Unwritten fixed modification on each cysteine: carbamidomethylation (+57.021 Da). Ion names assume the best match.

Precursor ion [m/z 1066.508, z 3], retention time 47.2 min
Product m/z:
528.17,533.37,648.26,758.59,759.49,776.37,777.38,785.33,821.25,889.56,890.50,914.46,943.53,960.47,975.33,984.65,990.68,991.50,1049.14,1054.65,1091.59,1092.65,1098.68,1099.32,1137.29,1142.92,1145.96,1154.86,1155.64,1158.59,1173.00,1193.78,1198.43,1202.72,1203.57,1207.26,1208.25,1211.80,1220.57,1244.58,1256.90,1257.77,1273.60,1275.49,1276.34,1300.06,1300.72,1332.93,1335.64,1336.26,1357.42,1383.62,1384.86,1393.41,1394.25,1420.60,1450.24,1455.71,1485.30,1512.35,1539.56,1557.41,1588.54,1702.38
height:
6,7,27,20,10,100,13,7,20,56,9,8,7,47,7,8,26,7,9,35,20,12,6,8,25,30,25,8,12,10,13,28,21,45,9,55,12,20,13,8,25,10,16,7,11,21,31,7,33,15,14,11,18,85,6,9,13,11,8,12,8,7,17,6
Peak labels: 776.37 (y6); 1393.41 (y24^2); 889.56 (y7); 1207.26 (y20^2); 1335.64 (y23^2); 1142.92 (y19^2); 648.26 (y5); 990.68 (y8 or y26^3); 1256.90 (y21^2); 1300.06 (y22^2); 821.25 (y13^2); 1211.80 (b22^2); 1091.59 (y9); 777.38 (y6+i); 1220.57 (y10); 1092.65 (y9+i); 1512.35 (b27^2); 1383.62 (y11); 890.50 (y7+i); 984.65 (y16^2); 1485.30 (y26^2); 914.46 (b9); 1099.32 (y18^2); 785.33 (b8); 533.37 (y4); 528.17 (b5); 1098.68 (b11-H2O)
Top hit: LDAIDASVESDNTLLKEYETTIQDDENR
ID confidence: 99%
Modifications: none; Molecular formula: C133H213N35O56; Theoretical neutral mass: 3196.4895 Da; Intensity explained: 54%; Bond coverage: 18 of 27; Organism: Acetobacterium wieringae; Measured neutral mass: 3196.502 Da; Order taken from the database: L1-D2, A3-I4, D11-N12, T13-L15, K16-E17, D25-N27

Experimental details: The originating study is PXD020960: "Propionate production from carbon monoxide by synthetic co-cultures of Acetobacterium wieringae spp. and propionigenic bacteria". Species listed for the study: Acetobacterium wieringae and Anaerotignum neopropionicum DSM 3847. Proteolysis was carried out with trypsin. Note that the data were acquired on LTQ Orbitrap with CID fragmentation. Fragments were measured at unit resolution, so match them within 0.5 m/z.